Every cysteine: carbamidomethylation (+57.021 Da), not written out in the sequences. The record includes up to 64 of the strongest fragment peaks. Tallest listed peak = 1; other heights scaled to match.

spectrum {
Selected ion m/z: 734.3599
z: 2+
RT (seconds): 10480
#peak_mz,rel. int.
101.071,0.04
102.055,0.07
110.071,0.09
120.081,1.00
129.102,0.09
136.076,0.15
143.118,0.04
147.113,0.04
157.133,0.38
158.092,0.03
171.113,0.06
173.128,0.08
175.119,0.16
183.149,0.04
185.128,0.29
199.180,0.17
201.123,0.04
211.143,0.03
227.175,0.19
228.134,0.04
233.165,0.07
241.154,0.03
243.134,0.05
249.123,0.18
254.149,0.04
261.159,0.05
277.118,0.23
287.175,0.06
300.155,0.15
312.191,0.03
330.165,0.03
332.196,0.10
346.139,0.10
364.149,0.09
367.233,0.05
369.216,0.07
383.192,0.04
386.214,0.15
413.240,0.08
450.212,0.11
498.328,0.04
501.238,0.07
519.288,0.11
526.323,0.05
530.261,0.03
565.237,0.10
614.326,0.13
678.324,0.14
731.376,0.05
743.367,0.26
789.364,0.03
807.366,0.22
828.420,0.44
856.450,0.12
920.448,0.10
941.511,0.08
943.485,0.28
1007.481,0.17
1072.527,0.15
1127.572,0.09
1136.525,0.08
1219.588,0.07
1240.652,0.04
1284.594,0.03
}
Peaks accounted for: y1 (175.119) | y3 (450.212) | y4 (565.237) | y5 (678.324) | y6 (807.366) | y7 (920.448) | y8 (1007.481) | y9 (1136.525) | b2 (185.128) | b3 (332.196) | y1-NH3 (158.092) | y3-CH4SO (386.214) | y4-CH4SO (501.238) | y5-CH4SO (614.326) | y6-CH4SO (743.367) | y7-CH4SO (856.450) | y8-CH4SO (943.485) | y9-CH4SO (1072.527) | y10-CH4SO (1219.588) | b5-H2O (530.261) | a2 (157.133) | int(ESI) (330.165) | int(FES-H2O) (346.139) | int(FES) (364.149) | immonium Q (101.071) | immonium E (102.055) | immonium F (120.081)
Proposed peptide: ALFESIELDQM[Oxidation]R
Probability correct: 99%
Lower-ranked matches: none in contention
PTMs: oxidation on M11
Formula: C63H102N16O22S
Precursor mass error: -1.6 ppm
Bonds covered: 9 of 11
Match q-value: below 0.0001
Protein match: 4-hydroxyphenylpyruvate dioxygenase (hppD, A0ABR4RI68)
Position in protein: 351-362

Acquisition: Material from Bordetella bronchiseptica was analysed. Recorded for this sample: material: cells; medium: Stainer-Scholte medium. The peptides come from proteins digested with trypsin. Spectra from Q Exactive.